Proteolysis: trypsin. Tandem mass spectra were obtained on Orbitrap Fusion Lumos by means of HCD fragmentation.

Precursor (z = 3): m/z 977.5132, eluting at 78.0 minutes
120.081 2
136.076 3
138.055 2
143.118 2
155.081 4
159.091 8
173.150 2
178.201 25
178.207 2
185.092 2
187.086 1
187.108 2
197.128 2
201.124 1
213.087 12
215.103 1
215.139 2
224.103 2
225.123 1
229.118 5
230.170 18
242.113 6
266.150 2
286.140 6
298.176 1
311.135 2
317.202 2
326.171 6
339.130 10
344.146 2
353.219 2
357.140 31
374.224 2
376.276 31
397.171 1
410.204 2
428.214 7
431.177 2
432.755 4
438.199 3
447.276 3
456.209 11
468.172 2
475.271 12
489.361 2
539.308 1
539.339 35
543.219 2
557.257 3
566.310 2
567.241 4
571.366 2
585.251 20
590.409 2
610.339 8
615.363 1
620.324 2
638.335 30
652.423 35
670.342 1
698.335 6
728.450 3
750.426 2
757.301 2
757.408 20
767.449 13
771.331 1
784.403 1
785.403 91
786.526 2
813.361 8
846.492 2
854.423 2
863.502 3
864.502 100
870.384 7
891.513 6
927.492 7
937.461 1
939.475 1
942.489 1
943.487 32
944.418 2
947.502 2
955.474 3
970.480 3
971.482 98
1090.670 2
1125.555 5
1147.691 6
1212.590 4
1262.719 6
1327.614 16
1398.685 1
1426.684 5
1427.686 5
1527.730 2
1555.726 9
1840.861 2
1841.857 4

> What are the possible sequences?
[TMT6plex]-SGTYFWPGSDVEIDGILPDIYK[TMT6plex]
ID confidence: high, 99%

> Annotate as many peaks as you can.
imm(F) = 120.081, imm(Y) = 136.076, internal PG = 155.081, imm(W) = 159.091, internal PD-CO = 185.092, internal DV-CO = 187.108, internal VE-CO = 201.124, internal PD = 213.087, internal DV = 215.103, internal PGS-H2O = 224.103, internal VE = 229.118, intact tag = 230.170, internal PGS = 242.113, internal IDG = 286.140, b1 = 317.202, internal LPD = 326.171, internal DVE = 344.146, internal PGSD = 357.140, b2 = 374.224, y1 = 376.276, internal SDVE = 431.177, y5(2+) = 432.755, a3 = 447.276, internal PGSDV = 456.209, b3 = 475.271, y2 = 539.339, internal PGSDVE = 585.251, a4 = 610.339, b4-H2O = 620.324, b4 = 638.335, y3 = 652.423, y4-NH3 = 750.426, a5 = 757.408, y4 = 767.449, b5 = 785.403, y5-H2O = 846.492, y5 = 864.502, a6 = 943.487, b6 = 971.482, y7 = 1090.670, b8 = 1125.555, y8 = 1147.691, b9 = 1212.590, y9 = 1262.719, b10 = 1327.614, a11 = 1398.685, b11 = 1426.684, b11+i = 1427.686, a12 = 1527.730, b12 = 1555.726, b15 = 1840.861, b15+i = 1841.857

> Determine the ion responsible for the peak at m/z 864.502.
The signal at m/z 864.502 is annotated y5: the last 5 residues (PDIYK), charge 1+.

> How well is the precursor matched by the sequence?
The m/z should be 977.5125 in theory, so the error is +0.8 ppm.

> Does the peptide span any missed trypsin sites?
Missed sites: 0.

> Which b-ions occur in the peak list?
b1, b2, b3, b4, b5, b6, b8, b9, b10, b11, b12 and b15.